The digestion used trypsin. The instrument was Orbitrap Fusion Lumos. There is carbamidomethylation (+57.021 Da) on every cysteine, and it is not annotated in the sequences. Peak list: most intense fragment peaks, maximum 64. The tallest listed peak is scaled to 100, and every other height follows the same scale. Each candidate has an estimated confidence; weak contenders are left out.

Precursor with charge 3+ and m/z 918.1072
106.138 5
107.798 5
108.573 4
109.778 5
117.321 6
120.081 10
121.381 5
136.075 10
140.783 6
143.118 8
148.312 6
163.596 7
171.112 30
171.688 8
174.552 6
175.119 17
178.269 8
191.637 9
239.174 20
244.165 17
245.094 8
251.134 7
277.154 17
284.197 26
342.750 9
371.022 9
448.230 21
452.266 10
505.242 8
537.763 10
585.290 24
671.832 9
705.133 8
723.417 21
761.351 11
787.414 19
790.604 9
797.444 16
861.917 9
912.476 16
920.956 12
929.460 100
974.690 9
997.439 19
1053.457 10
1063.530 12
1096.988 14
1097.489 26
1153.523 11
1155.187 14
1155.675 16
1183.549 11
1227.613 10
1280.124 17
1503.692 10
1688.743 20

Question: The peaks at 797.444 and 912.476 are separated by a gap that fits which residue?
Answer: Difference 115.032, in line with aspartate (D) (residue mass 115.027).

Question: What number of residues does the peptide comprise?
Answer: The peptide has 24 residues.

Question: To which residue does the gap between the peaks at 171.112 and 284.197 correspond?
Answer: gap=113.085; residue=leucine or isoleucine (L/I); residue mass=113.084

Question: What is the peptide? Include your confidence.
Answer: AVLYLAQGTFGECDSEVDVLHWSR [0.99]

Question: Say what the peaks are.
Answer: 175.119 (y1), 448.230 (y3), 585.290 (y4), 797.444 (y6), 912.476 (y7), 1227.613 (y10), 671.832 (y11^2), 1688.743 (y14), 997.439 (y17^2), 1096.988 (y19^2), 1153.523 (y20^2), 171.112 (b2), 284.197 (b3), 143.118 (a2), 120.081 (imm(F)), 136.075 (imm(Y)), 1097.489 (y19^2 M+1)

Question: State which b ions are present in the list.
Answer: b2 and b3.

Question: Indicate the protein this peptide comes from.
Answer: Striatin-interacting protein 2 (STRIP2, Q9ULQ0), residues 130 to 153.